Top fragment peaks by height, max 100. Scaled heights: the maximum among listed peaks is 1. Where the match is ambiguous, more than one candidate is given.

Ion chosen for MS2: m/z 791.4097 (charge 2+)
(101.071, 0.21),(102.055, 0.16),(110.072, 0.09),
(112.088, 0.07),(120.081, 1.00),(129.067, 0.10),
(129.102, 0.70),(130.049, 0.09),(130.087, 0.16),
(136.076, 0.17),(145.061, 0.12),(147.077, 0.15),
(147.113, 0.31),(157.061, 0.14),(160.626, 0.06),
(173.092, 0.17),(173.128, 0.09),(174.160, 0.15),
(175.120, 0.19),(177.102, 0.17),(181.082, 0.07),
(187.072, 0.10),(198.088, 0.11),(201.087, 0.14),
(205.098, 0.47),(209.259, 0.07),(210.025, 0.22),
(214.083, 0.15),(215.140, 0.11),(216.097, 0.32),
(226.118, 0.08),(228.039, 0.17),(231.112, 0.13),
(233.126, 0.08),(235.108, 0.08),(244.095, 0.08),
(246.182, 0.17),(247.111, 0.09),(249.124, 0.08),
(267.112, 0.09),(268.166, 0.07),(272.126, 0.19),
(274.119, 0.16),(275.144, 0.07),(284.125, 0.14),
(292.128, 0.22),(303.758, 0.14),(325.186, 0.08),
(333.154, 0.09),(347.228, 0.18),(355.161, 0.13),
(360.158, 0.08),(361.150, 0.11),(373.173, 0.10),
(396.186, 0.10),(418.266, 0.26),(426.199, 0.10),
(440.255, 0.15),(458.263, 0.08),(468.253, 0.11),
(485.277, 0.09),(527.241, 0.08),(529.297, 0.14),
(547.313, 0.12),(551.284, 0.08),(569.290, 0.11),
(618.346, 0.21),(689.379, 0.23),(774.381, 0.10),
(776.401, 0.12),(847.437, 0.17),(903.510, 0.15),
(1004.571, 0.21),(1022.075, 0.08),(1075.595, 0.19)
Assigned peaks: 147.113: y1 +K, 246.182: y2 +V, 347.228: y3 +T, 418.266: y4 +A, 547.313: y5 +E, 618.346: y6 +A, 689.379: y7 +A, 903.510: y9 +LT, 1004.571: y10 +T, 1075.595: y11 +A, 205.098: b2 +FG, 292.128: b3 +S, 129.102: y1-H2O, 130.087: y1-NH3, 529.297: y5-H2O, 274.119: b3-H2O, 361.150: b4-H2O, 774.381: b8-H2O, 177.102: a2, 272.126: int(AAE), 373.173: int(TAAE), 101.071: Q immonium, 102.055: E immonium, 120.081: F immonium
Hits:
- FGSSQATLTAAEATVK 99%
PTMs: none
Chemical formula: C68H112N18O25
Intensity explained: 50%
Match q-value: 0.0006
Protein match: Aminopeptidase (Dmel\CG31198, Q8IN25)
Position in protein: 879-894

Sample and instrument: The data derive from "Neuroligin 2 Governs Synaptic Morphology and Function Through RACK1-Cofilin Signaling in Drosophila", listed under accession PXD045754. Organism(s): Drosophila melanogaster. Proteolysis: trypsin. MS instrument: Q Exactive | fragmentation: HCD.